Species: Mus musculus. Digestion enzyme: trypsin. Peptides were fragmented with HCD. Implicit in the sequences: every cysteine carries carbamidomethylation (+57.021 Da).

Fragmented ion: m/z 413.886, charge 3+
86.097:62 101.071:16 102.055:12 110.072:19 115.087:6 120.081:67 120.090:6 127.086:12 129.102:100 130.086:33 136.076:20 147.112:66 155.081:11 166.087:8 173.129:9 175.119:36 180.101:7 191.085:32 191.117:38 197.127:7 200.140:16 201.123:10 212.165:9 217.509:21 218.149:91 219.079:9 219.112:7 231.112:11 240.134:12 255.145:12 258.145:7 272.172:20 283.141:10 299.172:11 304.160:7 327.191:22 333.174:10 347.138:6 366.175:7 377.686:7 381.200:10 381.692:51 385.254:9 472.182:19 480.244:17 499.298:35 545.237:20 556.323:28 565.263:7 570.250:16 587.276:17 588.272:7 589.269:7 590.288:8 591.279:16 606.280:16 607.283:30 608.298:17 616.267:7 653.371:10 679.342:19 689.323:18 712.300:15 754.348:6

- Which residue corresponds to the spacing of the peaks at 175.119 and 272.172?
  Delta = 97.053; match: proline (P) (residue mass 97.053).

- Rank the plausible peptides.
  KSQENPGNLPR
Conf.: near certain, 99%

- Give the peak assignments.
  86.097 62 immonium L/I
101.071 16 immonium Q
102.055 12 immonium E
110.072 19 unassigned
115.087 6 unassigned
120.081 67 unassigned
120.090 6 unassigned
127.086 12 unassigned
129.102 100 unassigned
130.086 33 unassigned
136.076 20 unassigned
147.112 66 unassigned
155.081 11 unassigned
166.087 8 unassigned
173.129 9 unassigned
175.119 36 y(1)+
180.101 7 unassigned
191.085 32 unassigned
191.117 38 unassigned
197.127 7 unassigned
200.140 16 unassigned
201.123 10 unassigned
212.165 9 unassigned
217.509 21 unassigned
218.149 91 unassigned
219.079 9 unassigned
219.112 7 unassigned
231.112 11 unassigned
240.134 12 unassigned
255.145 12 y(2)-NH3+
258.145 7 unassigned
272.172 20 y(2)+
283.141 10 unassigned
299.172 11 unassigned
304.160 7 unassigned
327.191 22 y(6)++
333.174 10 unassigned
347.138 6 unassigned
366.175 7 unassigned
377.686 7 unassigned
381.200 10 unassigned
381.692 51 unassigned
385.254 9 y(3)+
472.182 19 unassigned
480.244 17 unassigned
499.298 35 y(4)+
545.237 20 unassigned
556.323 28 y(5)+
565.263 7 unassigned
570.250 16 b(5)-NH3+
587.276 17 b(5)+
588.272 7 unassigned
589.269 7 unassigned
590.288 8 unassigned
591.279 16 unassigned
606.280 16 unassigned
607.283 30 unassigned
608.298 17 unassigned
616.267 7 unassigned
653.371 10 y(6)+
679.342 19 unassigned
689.323 18 unassigned
712.300 15 unassigned
754.348 6 unassigned

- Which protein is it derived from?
  Protein FAM234A (Fam234a, Q8C0Z1), residues 20 to 30.

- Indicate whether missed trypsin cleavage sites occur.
  missed=1; after K1.

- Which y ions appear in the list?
  y1, y2, y3, y4, y5 and y6.

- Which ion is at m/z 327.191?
  The ion y(6)++ gives the peak at m/z 327.191; it corresponds to the last 6 residues (PGNLPR), charge 2+.